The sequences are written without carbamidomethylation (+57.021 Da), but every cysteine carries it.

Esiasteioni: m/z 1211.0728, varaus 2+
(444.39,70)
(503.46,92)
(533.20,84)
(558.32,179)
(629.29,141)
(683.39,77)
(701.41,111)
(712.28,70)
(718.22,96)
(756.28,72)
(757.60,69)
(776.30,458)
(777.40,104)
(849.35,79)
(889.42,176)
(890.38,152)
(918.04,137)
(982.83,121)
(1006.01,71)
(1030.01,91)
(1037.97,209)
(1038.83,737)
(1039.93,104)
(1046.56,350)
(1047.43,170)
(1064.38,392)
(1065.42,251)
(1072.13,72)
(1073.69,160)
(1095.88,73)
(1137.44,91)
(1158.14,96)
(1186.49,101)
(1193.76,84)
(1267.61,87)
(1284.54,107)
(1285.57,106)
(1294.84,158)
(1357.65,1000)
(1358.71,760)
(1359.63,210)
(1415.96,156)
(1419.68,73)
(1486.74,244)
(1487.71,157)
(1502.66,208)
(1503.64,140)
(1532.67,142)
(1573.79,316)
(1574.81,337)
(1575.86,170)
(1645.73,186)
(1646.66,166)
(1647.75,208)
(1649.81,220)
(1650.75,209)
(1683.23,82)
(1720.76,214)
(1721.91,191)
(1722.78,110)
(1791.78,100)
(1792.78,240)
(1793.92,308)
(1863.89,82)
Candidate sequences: {"AFGAPGEAFSEPEEILFANSM(+15.99)GK(+6.02)": "firm, 99%"}
Mods: oxidation on M21 and a heavy SILAC label on K23 | Chemical formula: C102[13C]6H159N25O36S | Error: +0.4 ppm | Share of listed intensity explained: 56% | Cleavages seen: 12 of 22 | From protein: Retroviral-like aspartic protease 1 (Asprv1, Q09PK2) | Organism: Mus musculus | Order not shown by the fragments: A1-G3, P5-E7, P12-E14, N19-K23
Fragment assignments:
ion	m/z
y5	558.32
y6	629.29
y7	776.30
y8	889.42
y12	1357.65
y13	1486.74
y14	1573.79
y15	1720.76
y16	1791.78
y19²⁺	1037.97
y20²⁺	1073.69
b8	701.41
b11	1064.38
b14	1419.68
b15	1532.67
b16	1645.73
b17	1792.78
b18	1863.89
b8-H2O	683.39
y7 13C	777.40
b11 13C	1065.42
y12 13C	1358.71
y13 13C	1487.71
y14 13C	1574.81
b16 13C	1646.66
y15 13C	1721.91
b17 13C	1793.92

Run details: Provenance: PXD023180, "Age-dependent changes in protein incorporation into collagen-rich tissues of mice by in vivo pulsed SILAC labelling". organism=Mus musculus. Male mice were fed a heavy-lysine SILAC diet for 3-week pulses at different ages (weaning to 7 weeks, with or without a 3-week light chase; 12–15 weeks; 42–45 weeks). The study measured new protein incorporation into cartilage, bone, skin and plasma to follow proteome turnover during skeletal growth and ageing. Experimental condition: treatment: pulsed SILAC heavy lysine diet. Digestion was done with trypsin. Method used for fragmentation: CID. Low-resolution MS/MS; allow 0.5 m/z on fragment masses.